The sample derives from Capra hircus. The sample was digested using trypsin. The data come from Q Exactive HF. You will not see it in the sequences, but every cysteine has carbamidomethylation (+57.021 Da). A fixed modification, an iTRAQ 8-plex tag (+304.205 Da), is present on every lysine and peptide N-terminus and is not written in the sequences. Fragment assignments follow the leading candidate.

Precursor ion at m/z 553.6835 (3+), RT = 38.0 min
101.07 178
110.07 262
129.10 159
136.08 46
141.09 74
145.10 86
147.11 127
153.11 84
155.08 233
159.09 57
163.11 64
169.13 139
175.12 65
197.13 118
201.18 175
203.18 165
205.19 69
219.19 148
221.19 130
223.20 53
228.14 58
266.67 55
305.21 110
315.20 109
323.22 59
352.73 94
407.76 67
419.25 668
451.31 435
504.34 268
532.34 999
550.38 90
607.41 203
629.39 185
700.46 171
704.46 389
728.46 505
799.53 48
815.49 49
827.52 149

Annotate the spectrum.
101.07 is imm(Q), 155.08 is internal-PG, 169.13 is internal-PV-CO, 197.13 is internal-PV, 352.73 is y4^2, 419.25 is b1, 451.31 is y1, 504.34 is a2, 532.34 is b2, 550.38 is y2, 607.41 is y3, 629.39 is b3, 700.46 is a4, 704.46 is y4, 728.46 is b4, 799.53 is a5, 815.49 is y5-NH3, 827.52 is b5

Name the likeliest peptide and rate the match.
NLPVVQPGVK
Assignment confidence: 99%
Also possible: none

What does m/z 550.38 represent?
m/z 550.38 is y2: the last 2 residues (VK), charge 1+.